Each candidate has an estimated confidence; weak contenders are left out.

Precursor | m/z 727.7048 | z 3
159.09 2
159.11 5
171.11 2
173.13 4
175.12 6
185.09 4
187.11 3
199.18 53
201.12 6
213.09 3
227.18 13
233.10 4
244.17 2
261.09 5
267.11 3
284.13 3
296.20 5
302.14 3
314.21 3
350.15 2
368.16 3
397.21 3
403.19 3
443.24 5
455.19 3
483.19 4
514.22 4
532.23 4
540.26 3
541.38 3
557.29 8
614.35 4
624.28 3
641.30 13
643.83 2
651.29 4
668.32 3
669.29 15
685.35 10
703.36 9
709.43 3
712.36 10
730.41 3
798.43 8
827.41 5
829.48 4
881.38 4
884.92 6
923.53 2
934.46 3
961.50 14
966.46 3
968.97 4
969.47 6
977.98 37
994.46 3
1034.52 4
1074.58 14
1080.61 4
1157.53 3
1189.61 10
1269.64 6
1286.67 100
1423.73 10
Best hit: LISVDTEHPDIYLQNGPNR 0.99
Molecular formula: C95H149N27O32; Calculated monoisotopic mass: 2180.0862 Da; Intensity explained: 80%; Bond coverage: 15 of 18; Precursor neutral mass: 2180.093 Da; Residues the ladder does not order: T6-E7, G16-N18
Ion assignments:
159.09 2 unknown
159.11 5 SV-CO internal
171.11 2 unknown
173.13 4 IS-CO internal
175.12 6 y1
185.09 4 PD-CO internal
187.11 3 SV internal
199.18 53 a2
201.12 6 IS internal
213.09 3 PD internal
227.18 13 b2
233.10 4 unknown
244.17 2 unknown
261.09 5 unknown
267.11 3 EH internal
284.13 3 SVD-H2O internal
296.20 5 b3-H2O
302.14 3 SVD internal
314.21 3 b3
350.15 2 HPD internal
368.16 3 TEH internal
397.21 3 unknown
403.19 3 SVDT internal
443.24 5 y4
455.19 3 unknown
483.19 4 DTEH internal
514.22 4 unknown
532.23 4 unknown
540.26 3 y5-NH3
541.38 3 unknown
557.29 8 y5
614.35 4 unknown
624.28 3 unknown
641.30 13 unknown
643.83 2 y11++
651.29 4 unknown
668.32 3 y6-NH3
669.29 15 unknown
685.35 10 y6
703.36 9 y12-H2O++
709.43 3 unknown
712.36 10 y12++
730.41 3 unknown
798.43 8 y7
827.41 5 y14++
829.48 4 unknown
881.38 4 unknown
884.92 6 y15++
923.53 2 unknown
934.46 3 y16++
961.50 14 y8
966.46 3 unknown
968.97 4 y17-H2O++
969.47 6 y17-NH3++
977.98 37 y17++
994.46 3 unknown
1034.52 4 y18++
1074.58 14 y9
1080.61 4 unknown
1157.53 3 unknown
1189.61 10 y10
1269.64 6 y11-NH3
1286.67 100 y11
1423.73 10 y12

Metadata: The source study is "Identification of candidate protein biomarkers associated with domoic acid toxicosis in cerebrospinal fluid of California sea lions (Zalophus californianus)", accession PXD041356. The specimen is from Zalophus californianus. Recorded for this sample: material: cerebrospinal fluid; setting: stranded animals in rehabilitation, collected post-mortem. The peptides come from proteins digested with trypsin. MS/MS acquired on Orbitrap Fusion Lumos.